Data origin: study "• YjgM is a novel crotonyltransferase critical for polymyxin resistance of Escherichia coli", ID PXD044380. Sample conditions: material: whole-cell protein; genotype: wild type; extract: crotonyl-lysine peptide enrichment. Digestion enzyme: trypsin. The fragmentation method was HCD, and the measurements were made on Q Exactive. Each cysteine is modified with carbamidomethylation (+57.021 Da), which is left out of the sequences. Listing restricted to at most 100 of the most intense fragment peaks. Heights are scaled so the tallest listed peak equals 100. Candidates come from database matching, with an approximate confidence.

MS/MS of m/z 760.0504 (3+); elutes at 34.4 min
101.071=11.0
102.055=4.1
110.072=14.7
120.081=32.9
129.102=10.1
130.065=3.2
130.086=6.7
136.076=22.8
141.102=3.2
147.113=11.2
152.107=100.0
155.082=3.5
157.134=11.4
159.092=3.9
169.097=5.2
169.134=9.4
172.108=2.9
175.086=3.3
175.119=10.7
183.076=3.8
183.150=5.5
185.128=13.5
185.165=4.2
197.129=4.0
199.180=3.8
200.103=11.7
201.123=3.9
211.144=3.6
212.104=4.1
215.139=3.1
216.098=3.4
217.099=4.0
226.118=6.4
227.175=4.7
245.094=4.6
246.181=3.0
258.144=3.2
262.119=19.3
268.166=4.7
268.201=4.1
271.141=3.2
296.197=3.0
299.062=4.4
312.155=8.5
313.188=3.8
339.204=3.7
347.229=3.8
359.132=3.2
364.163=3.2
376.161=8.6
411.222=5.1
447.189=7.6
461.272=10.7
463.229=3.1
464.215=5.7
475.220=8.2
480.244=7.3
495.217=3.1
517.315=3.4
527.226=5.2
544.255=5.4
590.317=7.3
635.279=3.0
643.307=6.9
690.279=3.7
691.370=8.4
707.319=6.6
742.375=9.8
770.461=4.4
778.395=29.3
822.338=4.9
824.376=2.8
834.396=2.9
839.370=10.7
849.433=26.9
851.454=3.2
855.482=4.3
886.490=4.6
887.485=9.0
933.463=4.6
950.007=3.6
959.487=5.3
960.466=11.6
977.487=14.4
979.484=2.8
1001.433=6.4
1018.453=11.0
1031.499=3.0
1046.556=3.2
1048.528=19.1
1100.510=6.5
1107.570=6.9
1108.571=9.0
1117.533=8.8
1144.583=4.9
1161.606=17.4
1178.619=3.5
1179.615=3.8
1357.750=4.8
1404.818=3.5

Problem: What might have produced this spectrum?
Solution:
1. FNNPAYDK(cr)VLAQASTENTVK	99%

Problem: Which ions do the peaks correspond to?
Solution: 101.071 (imm(Q)); 102.055 (imm(E)); 120.081 (imm(F)); 129.102 (y1-H2O); 130.086 (y1-NH3); 136.076 (imm(Y)); 141.102 (internal PA-CO); 147.113 (y1); 157.134 (internal LA-CO); 169.097 (internal PA); 172.108 (internal AQ-CO); 185.128 (internal LA); 200.103 (internal AQ); 201.123 (internal TV); 212.104 (internal NP); 216.098 (internal NT); 245.094 (b2-NH3); 246.181 (y2); 262.119 (b2); 268.201 (internal K(cr)V-CO); 271.141 (internal AQA); 296.197 (internal K(cr)V); 312.155 (internal DK(cr)); 313.188 (internal LAQ); 347.229 (y3); 359.132 (b3-NH3); 376.161 (b3); 411.222 (internal DK(cr)V); 447.189 (internal PAYD); 461.272 (y4); 475.220 (internal YDK(cr)); 480.244 (y9-H2O(2+)); 527.226 (b5-NH3); 544.255 (b5); 590.317 (y5); 643.307 (internal PAYDK(cr)); 707.319 (b6); 742.375 (internal PAYDK(cr)V); 778.395 (y7); 822.338 (b7); 849.433 (y8); 959.487 (y9-H2O); 960.466 (y9-NH3); 977.487 (y9); 1001.433 (b8-NH3); 1031.499 (y10-NH3); 1048.528 (y10); 1100.510 (b9-NH3); 1117.533 (b9); 1144.583 (y11-NH3); 1161.606 (y11)

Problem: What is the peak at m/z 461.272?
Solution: The peak at m/z 461.272 is the ion y4, which here means the last 4 residues (NTVK), charge 1+.

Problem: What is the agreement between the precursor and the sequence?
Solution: The mass error is +0.7 ppm, as the calculated m/z is 760.0499.

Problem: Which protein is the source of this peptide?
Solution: Periplasmic murein peptide-binding protein MppA (mppA, P77348), residues 461 to 480.

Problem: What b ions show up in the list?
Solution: b2, b3, b5, b6, b7 and b9.